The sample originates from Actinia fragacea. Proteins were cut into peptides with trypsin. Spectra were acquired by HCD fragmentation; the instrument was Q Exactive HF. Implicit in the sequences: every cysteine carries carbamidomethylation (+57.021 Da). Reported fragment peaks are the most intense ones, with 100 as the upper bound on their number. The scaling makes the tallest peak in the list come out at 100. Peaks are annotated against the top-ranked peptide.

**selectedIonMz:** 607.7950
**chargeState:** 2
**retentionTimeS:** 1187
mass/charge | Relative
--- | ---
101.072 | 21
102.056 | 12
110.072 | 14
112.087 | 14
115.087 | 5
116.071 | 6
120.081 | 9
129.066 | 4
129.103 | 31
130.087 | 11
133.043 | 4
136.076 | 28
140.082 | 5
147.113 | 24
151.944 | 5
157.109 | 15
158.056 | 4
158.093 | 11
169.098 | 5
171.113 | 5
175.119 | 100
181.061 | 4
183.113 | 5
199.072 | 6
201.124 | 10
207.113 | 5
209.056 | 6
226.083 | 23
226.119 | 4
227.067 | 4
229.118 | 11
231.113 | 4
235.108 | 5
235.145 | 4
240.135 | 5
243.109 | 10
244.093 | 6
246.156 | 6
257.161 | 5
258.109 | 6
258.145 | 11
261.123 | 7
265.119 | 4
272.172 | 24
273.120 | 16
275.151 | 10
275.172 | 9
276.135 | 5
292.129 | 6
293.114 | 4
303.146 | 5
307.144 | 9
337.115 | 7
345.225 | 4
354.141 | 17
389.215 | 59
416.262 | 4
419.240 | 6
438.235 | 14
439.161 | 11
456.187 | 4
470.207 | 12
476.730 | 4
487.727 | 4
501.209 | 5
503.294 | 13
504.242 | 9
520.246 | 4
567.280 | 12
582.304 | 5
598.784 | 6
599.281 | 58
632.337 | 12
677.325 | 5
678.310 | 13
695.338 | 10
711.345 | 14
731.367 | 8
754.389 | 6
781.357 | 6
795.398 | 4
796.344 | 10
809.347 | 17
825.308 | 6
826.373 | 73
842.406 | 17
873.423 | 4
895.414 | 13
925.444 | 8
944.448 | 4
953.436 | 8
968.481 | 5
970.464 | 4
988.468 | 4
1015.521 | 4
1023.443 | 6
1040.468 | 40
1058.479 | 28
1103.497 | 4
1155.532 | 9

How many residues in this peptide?
The peptide is 9 residues long.

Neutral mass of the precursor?
With 1.00728 as the proton mass, (m/z − 1.00728) × 2 = 1213.575 Da.

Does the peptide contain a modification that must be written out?
No, nothing to report.

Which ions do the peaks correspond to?
y1 = 175.119 | y3 = 389.215 | y4 = 504.242 | y6 = 796.344 | y7 = 895.414 | y8 = 1058.479 | b3 = 419.240 | b4 = 582.304 | b5 = 711.345 | b6 = 826.373 | b7 = 925.444 | b8 = 1040.468 | y1-H2O = 157.109 | y1-NH3 = 158.093 | y2-NH3 = 273.120 | b2-NH3 = 303.146 | b6-NH3 = 809.347 | b8-NH3 = 1023.443 | precursor-H2O^2+ = 598.784 | precursor-NH3^2+ = 599.281 | internal YE-CO = 265.119 | internal YE = 293.114 | immonium E = 102.056 | immonium R-NH3 = 112.087 | immonium Y = 136.076

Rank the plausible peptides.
{"RYVYEDVDR": "very strong, 99%"}

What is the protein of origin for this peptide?
Reticulocalbin-3 (LOC116296008, A0A6P8HWS6, Actinia tenebrosa), residues 106 to 114.

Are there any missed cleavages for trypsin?
1 missed: after R1.

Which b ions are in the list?
b3, b4, b5, b6, b7 and b8.